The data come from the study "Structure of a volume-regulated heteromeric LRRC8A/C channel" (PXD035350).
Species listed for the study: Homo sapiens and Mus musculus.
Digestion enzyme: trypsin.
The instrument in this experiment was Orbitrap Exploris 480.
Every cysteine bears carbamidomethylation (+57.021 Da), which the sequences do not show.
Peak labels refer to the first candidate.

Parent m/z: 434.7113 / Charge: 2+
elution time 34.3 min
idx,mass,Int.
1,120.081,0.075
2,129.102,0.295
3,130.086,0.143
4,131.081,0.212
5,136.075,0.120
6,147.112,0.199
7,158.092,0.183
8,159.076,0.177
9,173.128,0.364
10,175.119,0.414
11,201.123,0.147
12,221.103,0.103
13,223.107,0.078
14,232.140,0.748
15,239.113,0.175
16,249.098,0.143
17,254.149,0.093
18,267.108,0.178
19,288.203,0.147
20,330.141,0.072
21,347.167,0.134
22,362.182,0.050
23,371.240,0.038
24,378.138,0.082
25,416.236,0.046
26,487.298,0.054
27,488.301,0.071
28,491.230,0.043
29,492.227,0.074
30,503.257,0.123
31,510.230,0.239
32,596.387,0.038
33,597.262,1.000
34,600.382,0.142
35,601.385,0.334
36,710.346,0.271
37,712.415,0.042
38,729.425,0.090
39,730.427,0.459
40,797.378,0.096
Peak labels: 175.119 = y1, 232.140 = y2, 510.230 = y4, 597.262 = y5, 710.346 = y6, 159.076 = b2, 158.092 = y1-NH3, 347.167 = y6-NH3++, 254.149 = b3-H2O, 131.081 = a2, 173.128 = internal LS-CO, 201.123 = internal LS, 136.075 = Y immonium
Candidate: TGLSDYGR
Assignment confidence: leaning
Runners-up: TGLSYDGR, doubtful
The order of two neighbouring residues is in doubt.
Measured neutral mass: 867.408 Da